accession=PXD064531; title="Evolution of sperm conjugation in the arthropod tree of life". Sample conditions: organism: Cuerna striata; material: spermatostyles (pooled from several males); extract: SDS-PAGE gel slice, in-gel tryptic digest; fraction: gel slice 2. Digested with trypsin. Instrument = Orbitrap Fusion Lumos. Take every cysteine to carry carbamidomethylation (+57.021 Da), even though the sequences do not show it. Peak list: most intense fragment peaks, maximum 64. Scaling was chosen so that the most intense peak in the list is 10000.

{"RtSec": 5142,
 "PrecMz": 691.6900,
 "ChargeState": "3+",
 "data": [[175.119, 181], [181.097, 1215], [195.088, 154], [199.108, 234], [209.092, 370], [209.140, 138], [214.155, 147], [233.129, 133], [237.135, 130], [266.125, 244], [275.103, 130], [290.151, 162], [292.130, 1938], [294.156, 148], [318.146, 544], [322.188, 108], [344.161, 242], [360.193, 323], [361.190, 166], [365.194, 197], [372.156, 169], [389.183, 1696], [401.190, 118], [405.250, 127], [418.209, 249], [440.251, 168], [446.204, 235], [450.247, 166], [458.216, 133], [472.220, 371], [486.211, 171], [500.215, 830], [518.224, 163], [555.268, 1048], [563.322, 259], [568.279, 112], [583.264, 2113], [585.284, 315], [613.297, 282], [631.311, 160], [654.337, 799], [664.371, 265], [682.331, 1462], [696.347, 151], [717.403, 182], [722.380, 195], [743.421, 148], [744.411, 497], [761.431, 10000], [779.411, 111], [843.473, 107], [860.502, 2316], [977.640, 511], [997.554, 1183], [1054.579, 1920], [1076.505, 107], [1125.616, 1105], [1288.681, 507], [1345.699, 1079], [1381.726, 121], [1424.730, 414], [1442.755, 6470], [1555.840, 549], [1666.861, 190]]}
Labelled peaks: 175.12 is y1, 195.09 is internal GH, 199.11 is a2, 209.09 is b2-H2O, 209.14 is internal HV-CO, 237.14 is internal HV, 266.13 is internal AGH, 292.13 is internal YQ, 294.16 is internal GHV, 318.15 is internal PGY, 322.19 is y2, 365.19 is internal AGHV, 372.16 is b3-H2O, 389.18 is internal PYQ, 440.25 is internal PTLQ, 446.20 is internal PGYAG, 450.25 is y3, 500.22 is b4-H2O, 518.22 is b4, 583.26 is internal PGYAGH, 613.30 is b5-H2O, 631.31 is b5, 664.37 is y5, 696.35 is b13-H2O++, 743.42 is y6-H2O, 744.41 is y6-NH3, 761.43 is y6, 843.47 is y7-NH3, 860.50 is y7, 997.55 is y8, 1054.58 is y9, 1076.51 is b10, 1125.62 is y10, 1288.68 is y11, 1345.70 is y12, 1442.76 is y13, 1555.84 is y14, 1666.86 is y15-NH3
Match: EPYQIPGYAGHVPTLQFR
Confidence in the match: near certain, 99%
Close rivals: none
Calculated mass: 2072.0480 Da; Share of listed intensity explained: 80%; Backbone bonds with an ion: 13 of 17; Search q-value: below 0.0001; Precursor neutral mass: 2072.048 Da